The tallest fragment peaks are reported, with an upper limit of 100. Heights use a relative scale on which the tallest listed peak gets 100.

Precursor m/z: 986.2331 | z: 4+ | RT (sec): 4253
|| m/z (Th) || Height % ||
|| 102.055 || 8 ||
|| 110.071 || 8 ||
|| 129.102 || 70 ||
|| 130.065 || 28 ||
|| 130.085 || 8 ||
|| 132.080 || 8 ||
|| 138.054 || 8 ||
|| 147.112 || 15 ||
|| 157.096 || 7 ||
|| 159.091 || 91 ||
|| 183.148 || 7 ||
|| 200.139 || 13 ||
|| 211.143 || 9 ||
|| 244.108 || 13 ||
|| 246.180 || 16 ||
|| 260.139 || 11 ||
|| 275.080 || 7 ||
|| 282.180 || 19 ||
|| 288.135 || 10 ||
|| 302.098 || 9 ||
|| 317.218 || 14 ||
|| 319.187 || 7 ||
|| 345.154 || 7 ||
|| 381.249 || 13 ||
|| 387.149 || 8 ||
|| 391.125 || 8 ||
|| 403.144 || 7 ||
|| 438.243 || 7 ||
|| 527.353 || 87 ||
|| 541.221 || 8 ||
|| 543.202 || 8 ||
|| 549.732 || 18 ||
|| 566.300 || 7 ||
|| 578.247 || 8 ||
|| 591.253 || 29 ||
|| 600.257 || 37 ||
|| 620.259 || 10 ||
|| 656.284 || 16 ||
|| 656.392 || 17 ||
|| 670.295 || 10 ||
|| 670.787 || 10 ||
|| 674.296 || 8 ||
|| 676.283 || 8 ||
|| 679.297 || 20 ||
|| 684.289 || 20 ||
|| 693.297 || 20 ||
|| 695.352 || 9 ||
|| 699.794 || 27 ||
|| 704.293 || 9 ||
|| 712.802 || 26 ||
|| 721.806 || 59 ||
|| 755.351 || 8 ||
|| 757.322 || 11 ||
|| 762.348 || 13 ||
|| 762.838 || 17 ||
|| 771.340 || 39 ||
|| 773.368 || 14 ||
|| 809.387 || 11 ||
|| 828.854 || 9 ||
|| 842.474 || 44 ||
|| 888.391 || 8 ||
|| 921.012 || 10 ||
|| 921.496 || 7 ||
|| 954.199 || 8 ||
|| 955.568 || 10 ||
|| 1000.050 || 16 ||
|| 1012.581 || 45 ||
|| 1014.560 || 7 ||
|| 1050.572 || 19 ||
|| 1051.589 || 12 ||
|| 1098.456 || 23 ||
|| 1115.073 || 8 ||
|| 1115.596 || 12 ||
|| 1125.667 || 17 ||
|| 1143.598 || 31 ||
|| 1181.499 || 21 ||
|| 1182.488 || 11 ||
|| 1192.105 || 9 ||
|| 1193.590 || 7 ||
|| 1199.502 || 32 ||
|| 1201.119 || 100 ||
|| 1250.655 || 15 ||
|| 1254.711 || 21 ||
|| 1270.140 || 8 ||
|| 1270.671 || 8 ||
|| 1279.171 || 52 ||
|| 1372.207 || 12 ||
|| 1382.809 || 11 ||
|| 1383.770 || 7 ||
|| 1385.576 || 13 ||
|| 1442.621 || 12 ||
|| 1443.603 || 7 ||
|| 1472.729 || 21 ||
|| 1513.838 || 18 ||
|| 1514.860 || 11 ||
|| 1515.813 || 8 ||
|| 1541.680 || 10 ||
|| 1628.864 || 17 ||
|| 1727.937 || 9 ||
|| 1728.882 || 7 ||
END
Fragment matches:
imm(E)	102.055
imm(H)	110.071
y1-H2O	129.102
y1-NH3	130.085
y1	147.112
int(GV)	157.096
imm(W)	159.091
int(PL-CO)	183.148
b2	200.139
int(PL)	211.143
int(WG)	244.108
y2	246.180
int(MK)	260.139
int(NC[Carbamidomethyl])	275.080
int(PLA)	282.180
int(TW)	288.135
int(N[Deamidated]GE)	302.098
y3	317.218
b3-H2O	319.187
int(TWG)	345.154
int(PLAV)	381.249
int(C[Carbamidomethyl]ET)	391.125
int(N[Deamidated]GET)	403.144
b4	438.243
y5	527.353
b9-NH3++	541.221
b9++	549.732
b5	566.300
b10-H2O++	591.253
b10++	600.257
y6	656.392
b11-H2O++	684.289
b11++	693.297
b6	695.352
b12-H2O++	712.802
b12++	721.806
b13-H2O++	762.348
b13-NH3++	762.838
b13++	771.340
b7	809.387
b14++	828.854
y7	842.474
y16++	921.012
y8	955.568
y18++	1000.050
y9	1012.581
y19++	1050.572
b9	1098.456
y10	1125.667
y21++	1143.598
b10-H2O	1181.499
b10-NH3	1182.488
y22-H2O++	1192.105
b10	1199.502
y22++	1201.119
y23++	1250.655
y11	1254.711
y24-H2O++	1270.140
y24++	1279.171
y25++	1372.207
y12	1382.809
b11	1385.576
b12	1442.621
y13	1513.838
b13	1541.680
y14	1628.864
y15	1727.937
Matches:
  AKHTQENC[Carbamidomethyl]ETWGVN[Deamidated]GETGTLVDMKELGIWEPLAVK [99%]
PTMs: carbamidomethylation on C8 and deamidation on N14
Molecular formula: C172H269N45O57S2
Monoisotopic mass: 3940.8975 Da
Precursor mass error: +1.5 ppm
Explained intensity: 80%
Cleavages seen: 28 of 34

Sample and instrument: The sample derives from Homo sapiens. enzyme=trypsin. The peptide ions were fragmented by HCD.